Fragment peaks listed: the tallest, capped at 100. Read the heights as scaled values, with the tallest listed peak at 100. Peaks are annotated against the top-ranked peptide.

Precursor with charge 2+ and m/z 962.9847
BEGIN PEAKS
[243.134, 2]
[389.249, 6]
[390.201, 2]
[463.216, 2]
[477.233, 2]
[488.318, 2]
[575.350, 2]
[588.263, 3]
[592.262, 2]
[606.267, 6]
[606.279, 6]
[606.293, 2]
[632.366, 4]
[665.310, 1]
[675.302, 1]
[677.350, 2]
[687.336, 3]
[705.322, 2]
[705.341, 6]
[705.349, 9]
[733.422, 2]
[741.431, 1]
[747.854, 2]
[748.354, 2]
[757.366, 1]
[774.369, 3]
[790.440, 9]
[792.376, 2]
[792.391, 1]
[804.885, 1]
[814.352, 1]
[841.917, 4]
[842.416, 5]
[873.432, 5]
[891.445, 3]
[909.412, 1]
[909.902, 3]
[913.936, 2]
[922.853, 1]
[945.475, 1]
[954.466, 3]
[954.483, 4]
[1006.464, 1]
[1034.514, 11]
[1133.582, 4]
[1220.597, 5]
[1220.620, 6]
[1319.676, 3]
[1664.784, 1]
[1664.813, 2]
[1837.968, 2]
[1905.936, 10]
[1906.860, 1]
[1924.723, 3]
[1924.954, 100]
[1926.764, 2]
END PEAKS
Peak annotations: 389.249: y3 +TIR, 488.318: y4 +V, 575.350: y5 +S, 632.366: y6 +G, 733.422: y7 +T, 790.440: y8 +G, 1034.514: y10 +DE, 1133.582: y11 +V, 1220.620: y12 +S, 1319.676: y13 +V, 841.917: y16++ +FSE, 243.134: b2 +LE, 390.201: b3 +F, 477.233: b4 +S, 606.279: b5 +E, 705.349: b6 +V, 792.376: b7 +S, 891.445: b8 +V, 1006.464: b9 +D, 1664.813: y16-H2O, 588.263: b5-H2O, 687.336: b6-H2O, 774.369: b7-H2O, 873.432: b8-H2O, 677.350: a6, 954.466: precursor-NH3++, 1924.954: precursor, 463.216: FSEV internal, 842.416: y16++ iso1
Best candidate: LEFSEVSVDEGTGSVTIR 0.99
Modifications: none; Molecular formula: C82H133N21O32; Theoretical neutral mass: 1923.9426 Da; Explained intensity: 75%; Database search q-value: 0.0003

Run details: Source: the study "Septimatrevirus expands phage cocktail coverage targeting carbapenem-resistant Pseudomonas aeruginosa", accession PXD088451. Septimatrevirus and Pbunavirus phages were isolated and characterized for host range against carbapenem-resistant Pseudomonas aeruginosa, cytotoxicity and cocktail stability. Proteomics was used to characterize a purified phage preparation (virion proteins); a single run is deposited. Digest: trypsin. Instrument of acquisition: timsTOF HT.